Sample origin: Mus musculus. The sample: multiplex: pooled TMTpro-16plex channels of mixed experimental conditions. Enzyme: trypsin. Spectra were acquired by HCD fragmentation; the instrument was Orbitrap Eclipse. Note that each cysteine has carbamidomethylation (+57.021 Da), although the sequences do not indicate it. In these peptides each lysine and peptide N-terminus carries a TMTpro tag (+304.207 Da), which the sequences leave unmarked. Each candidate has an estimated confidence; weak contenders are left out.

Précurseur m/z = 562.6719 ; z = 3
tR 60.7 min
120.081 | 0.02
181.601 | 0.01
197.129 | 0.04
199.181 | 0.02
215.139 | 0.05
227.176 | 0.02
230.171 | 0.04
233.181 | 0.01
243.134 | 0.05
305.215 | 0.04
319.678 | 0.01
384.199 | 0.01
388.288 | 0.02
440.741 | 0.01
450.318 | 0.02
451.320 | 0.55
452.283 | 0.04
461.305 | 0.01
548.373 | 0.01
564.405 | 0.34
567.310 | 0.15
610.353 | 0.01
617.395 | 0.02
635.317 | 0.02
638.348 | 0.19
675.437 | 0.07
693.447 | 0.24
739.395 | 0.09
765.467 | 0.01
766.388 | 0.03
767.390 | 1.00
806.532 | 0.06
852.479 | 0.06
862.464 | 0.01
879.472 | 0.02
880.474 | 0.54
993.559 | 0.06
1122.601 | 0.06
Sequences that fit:
  FDAELLEIK (secure)
PTMs: only the fixed ones
Calculated mass: 1684.9897 Da
Mass error: +2.5 ppm
Matched intensity: 92%
Protein: RWD domain-containing protein 1 (Rwdd1, Q9CQK7)
Location: 158-166
Precursor neutral mass: 1684.994 Da
Peak labels: 451.320 (y1), 564.405 (y2), 693.447 (y3), 806.532 (y4), 452.283 (b1), 567.310 (b2), 638.348 (b3), 767.390 (b4), 880.474 (b5), 993.559 (b6), 1122.601 (b7), 675.437 (y3-18), 862.464 (b5-18), 610.353 (a3), 739.395 (a4), 852.479 (a5), 199.181 (internal LL-28), 215.139 (internal EL-28), 227.176 (internal LL), 243.134 (internal EL), 120.081 (imm F), 305.215 (intact tag)